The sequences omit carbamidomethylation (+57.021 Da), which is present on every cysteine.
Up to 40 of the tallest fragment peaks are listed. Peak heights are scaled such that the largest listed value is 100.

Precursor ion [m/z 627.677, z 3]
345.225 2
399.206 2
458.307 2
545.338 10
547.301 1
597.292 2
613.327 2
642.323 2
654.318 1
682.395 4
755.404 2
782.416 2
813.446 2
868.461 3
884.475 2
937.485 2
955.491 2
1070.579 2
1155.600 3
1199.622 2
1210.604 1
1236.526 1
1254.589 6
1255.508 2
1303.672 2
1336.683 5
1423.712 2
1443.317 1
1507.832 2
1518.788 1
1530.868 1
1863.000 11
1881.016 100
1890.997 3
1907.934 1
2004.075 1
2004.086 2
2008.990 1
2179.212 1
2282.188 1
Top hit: IEDRVISLSGEHSIIGR
Conf.: very high
PTMs: none; Chemical formula: C80H137N25O27; Monoisotopic mass: 1880.0116 Da; Intensity explained: 74%; Backbone bonds with an ion: 11 of 16; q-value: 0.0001; Order not fixed by the main ion series: E2-V5, I15-R17
Peaks accounted for: y3 (345.225); y4 (458.307); y5 (545.338); b5 (613.327); y6 (682.395); b7 (813.446); y8 (868.461); y16 2+ (884.475); y9-H2O (937.485); y9 (955.491); b10 (1070.579); y11 (1155.600); b11 (1199.622); b12 (1336.683); b13 (1423.712); b14-H2O (1518.788); parent (1881.016)

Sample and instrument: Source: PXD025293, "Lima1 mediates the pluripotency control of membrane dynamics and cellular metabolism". organism=Mus musculus. Sample details: treatment: proximity-dependent biotinylation of Lima1 interactors; extract: anti-biotin antibody enrichment of biotinylated peptides. The protease here was trypsin. MS used: timsTOF Pro. Where isotope peaks gave a fragment's charge, it was converted to its singly charged m/z.